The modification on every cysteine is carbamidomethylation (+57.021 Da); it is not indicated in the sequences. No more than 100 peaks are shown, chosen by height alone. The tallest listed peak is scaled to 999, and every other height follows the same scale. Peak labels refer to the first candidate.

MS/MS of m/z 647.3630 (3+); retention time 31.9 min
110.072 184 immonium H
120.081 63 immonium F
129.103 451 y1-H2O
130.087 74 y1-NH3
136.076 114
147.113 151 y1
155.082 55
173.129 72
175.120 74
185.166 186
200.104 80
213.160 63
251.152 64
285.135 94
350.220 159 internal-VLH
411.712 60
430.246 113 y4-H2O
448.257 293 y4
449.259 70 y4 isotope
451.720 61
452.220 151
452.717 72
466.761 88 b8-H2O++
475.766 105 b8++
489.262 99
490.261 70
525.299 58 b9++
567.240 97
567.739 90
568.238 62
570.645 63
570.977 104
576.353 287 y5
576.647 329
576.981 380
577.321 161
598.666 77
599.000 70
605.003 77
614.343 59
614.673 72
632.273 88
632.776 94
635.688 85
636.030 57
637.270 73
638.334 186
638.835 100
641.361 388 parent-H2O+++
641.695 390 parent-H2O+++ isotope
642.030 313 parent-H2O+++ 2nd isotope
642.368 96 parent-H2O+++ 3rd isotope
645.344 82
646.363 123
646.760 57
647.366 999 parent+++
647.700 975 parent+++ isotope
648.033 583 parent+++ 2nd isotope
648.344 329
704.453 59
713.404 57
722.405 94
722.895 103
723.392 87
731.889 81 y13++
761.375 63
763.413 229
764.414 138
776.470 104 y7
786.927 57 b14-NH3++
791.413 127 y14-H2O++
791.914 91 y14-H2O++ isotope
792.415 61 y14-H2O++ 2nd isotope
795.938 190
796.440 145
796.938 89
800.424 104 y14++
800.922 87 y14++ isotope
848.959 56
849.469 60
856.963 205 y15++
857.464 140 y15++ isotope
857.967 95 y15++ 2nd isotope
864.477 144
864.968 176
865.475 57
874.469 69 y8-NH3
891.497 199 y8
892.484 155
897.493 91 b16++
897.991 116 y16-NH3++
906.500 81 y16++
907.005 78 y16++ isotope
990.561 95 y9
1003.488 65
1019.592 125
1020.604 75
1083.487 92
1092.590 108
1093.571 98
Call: KVLHFSHTVDSLKPGFK
Estimated confidence: near certain, 99%
PTMs: none
Formula: C91H142N24O23
Monoisotopic mass: 1939.0680 Da
Share of listed intensity explained: 54%
Protein match: Serpin B11 (SERPINB11, Q96P15)
Location: 56-72
Neutral mass: 1939.067 Da
Stretches of unproven order: F5-T8, S11-L12, P14-F16

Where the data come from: The sample under study is from Homo sapiens. Which fragmentation method? HCD.